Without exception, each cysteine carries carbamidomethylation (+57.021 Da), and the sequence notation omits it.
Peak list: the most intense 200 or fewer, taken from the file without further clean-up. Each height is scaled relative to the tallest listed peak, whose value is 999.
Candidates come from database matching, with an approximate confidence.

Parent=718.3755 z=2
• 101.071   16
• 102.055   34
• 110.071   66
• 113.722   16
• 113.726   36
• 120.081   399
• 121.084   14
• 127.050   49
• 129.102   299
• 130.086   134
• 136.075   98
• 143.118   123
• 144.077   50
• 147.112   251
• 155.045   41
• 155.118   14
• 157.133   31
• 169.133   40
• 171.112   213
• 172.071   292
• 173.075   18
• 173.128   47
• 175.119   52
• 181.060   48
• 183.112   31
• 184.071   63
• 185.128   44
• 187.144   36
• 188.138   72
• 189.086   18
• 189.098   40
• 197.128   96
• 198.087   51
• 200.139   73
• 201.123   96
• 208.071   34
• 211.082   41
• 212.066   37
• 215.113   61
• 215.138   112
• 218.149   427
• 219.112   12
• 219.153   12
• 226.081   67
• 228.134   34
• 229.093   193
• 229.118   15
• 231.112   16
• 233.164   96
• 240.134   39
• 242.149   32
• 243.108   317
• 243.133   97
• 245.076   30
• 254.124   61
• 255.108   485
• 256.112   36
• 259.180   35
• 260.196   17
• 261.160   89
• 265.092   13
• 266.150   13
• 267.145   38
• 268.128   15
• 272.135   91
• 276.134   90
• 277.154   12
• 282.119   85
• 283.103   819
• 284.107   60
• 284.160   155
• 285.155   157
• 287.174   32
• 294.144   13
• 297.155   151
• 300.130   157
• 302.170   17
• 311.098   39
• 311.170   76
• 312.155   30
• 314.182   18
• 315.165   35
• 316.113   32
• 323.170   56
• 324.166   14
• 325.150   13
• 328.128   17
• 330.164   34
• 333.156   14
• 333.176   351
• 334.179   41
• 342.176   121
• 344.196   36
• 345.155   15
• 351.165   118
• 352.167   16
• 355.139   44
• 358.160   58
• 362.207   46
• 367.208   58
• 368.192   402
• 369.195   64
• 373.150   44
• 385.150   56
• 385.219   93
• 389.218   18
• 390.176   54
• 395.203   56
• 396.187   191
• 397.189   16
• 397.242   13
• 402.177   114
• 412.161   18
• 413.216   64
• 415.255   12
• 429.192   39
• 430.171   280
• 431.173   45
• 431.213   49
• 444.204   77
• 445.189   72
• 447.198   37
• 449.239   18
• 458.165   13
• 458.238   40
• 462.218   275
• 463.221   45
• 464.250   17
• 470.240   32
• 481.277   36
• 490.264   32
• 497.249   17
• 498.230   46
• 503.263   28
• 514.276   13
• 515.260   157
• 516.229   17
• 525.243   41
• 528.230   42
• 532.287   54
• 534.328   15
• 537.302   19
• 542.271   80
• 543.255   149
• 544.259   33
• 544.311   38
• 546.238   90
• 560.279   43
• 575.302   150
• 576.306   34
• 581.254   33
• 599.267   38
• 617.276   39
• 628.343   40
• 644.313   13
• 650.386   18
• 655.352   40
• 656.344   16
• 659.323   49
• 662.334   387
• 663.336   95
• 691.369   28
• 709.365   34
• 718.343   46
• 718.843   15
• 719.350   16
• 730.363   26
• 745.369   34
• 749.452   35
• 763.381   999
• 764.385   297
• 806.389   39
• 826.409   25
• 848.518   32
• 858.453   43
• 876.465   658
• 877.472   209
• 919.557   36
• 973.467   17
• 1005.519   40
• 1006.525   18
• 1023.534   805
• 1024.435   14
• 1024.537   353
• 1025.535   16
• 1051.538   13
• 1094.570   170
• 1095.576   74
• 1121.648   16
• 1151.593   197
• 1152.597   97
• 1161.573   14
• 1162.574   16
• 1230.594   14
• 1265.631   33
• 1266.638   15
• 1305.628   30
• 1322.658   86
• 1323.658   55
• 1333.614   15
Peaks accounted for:
147.112: y1 +K
218.149: y2 +A
333.176: y3 +D
462.218: y4 +E
575.302: y5 +L
662.334: y6 +S
763.381: y7 +T
876.465: y8 +I
1023.534: y9 +F
1094.570: y10 +A
1151.593: y11 +G
1265.631: y12 +N
1322.658: y13 +G
171.112: b2 +LG
285.155: b3 +N
342.176: b4 +G
413.216: b5 +A
560.279: b6 +F
129.102: y1-H2O
130.086: y1-NH3
200.139: y2-H2O
201.123: y2-NH3
315.165: y3-H2O
444.204: y4-H2O
445.189: y4-NH3
745.369: y7-H2O
858.453: y8-H2O
1005.519: y9-H2O
503.263: y9-H2O++
1305.628: y13-NH3
267.145: b3-H2O
268.128: b3-NH3
324.166: b4-H2O
325.150: b4-NH3
395.203: b5-H2O
396.187: b5-NH3
542.271: b6-H2O
543.255: b6-NH3
655.352: b7-H2O
656.344: b7-NH3
143.118: a2
314.182: a4
385.219: a5
532.287: a6
709.365: prec-H2O++
144.077: int(GN-CO)
172.071: int(GN)
187.144: int(IT-CO)
189.086: int(TS)
197.128: int(IT-H2O)
215.138: int(IT)
219.112: int(AF)
229.093: int(GNG)
233.164: int(FI-CO)
243.108: int(NGA)
243.133: int(LE)
245.076: int(ED)
261.160: int(FI)
276.134: int(GAF)
284.160: int(ITS-H2O)
300.130: int(GNGA)
302.170: int(ITS)
312.155: int(SLE-H2O)
316.113: int(EDA)
330.164: int(SLE)
344.196: int(FIT-H2O)
358.160: int(LED)
362.207: int(FIT)
389.218: int(GAFI)
390.176: int(NGAF)
415.255: int(ITSL)
431.213: int(TSLE)
449.239: int(FITS)
102.055: immonium E
120.081: immonium F
121.084: immonium F isotope
173.075: int(GN) isotope
219.153: y2 isotope
334.179: y3 isotope
397.189: b5-NH3 isotope
463.221: y4 isotope
544.259: b6-NH3 isotope
576.306: y5 isotope
663.336: y6 isotope
764.385: y7 isotope
877.472: y8 isotope
1006.525: y9-H2O isotope
1024.537: y9 isotope
1025.535: y9 2nd isotope
1095.576: y10 isotope
1152.597: y11 isotope
1266.638: y12 isotope
1323.658: y13 isotope
Best hit: LGNGAFITSLEDAK
Est. probability: 99%
PTMs: none
Chemical formula: C63H102N16O22
Precursor mass error: +0.7 ppm
Share of listed intensity explained: 65%
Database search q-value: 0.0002
Source protein: thymidine phosphorylase (pdp, B5Y8P2)
Protein's organism: Coprothermobacter proteolyticus
Measured neutral mass: 1434.736 Da
Residues the ladder does not order: none

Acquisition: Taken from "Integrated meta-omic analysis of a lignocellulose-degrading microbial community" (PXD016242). A cellulose-degrading, methane-producing microbial consortium (SEM1b) enriched from a biogas reactor was grown on spruce cellulose and sampled over its life cycle at eight time points in triplicate flasks. Metaproteomics, with metatranscriptomics and metabolomics, was used to estimate absolute protein and RNA levels and protein-to-RNA ratios per population over time. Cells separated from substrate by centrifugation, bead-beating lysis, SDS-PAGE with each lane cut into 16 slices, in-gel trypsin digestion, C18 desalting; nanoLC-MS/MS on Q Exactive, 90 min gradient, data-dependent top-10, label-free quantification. Conditions of this sample: organism: SEM1b microbial consortium (Ruminiclostridium thermocellum, Coprothermobacter proteolyticus, Methanothermobacter thermautotrophicus and others); material: cells from culture; medium: spruce cellulose medium; time: 18 h. The enzyme used for digestion was trypsin. Acquisition: HCD on Q Exactive.